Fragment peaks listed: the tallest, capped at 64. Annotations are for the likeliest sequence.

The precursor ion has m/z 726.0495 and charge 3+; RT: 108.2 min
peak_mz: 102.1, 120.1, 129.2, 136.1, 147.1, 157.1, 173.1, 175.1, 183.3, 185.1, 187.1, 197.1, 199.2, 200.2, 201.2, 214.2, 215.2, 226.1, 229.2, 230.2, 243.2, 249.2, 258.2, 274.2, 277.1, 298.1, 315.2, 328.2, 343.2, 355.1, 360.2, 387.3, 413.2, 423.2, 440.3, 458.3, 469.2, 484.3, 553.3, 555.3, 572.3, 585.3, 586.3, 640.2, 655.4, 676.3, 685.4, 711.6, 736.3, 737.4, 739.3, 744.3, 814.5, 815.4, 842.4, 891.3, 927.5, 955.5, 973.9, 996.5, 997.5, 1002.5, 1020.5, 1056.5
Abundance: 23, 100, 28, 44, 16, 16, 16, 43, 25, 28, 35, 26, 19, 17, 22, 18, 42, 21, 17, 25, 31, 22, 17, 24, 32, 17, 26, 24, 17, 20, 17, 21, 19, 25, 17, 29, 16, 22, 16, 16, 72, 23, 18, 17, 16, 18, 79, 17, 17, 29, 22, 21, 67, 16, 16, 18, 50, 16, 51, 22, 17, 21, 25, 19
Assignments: y1 +R 175.1, y2 +V 274.2, y3 +L 387.3, y4 +A 458.3, y5 +N 572.3, y6 +L 685.4, y6^2 343.2, y7 +E 814.5, y8 +L 927.5, y9 +E 1056.5, y17^2 973.9, b2 +GA 129.2, b3 +T 230.2, y1-18 157.1, y4-18 440.3, y5-17 555.3, b10-18 955.5, b14-18^2 737.4, imm(F) 120.1, imm(Y) 136.1
Rank 1: GATPPVEYSAFELELNALVR
Confidence: very strong
Competing matches: n/a
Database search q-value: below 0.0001; Observed mass: 2175.127 Da; Residues whose order the peaks leave open: G1-A2, P4-F11

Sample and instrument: The sample material stems from Salmonella phage SPN3US. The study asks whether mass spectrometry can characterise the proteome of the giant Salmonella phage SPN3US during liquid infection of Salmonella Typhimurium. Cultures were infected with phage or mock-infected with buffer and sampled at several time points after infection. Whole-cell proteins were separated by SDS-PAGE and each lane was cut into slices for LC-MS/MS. The peptides result from digestion with trypsin. The instrument was Orbitrap Fusion Lumos. Expect fragment mass errors of up to 0.5 m/z.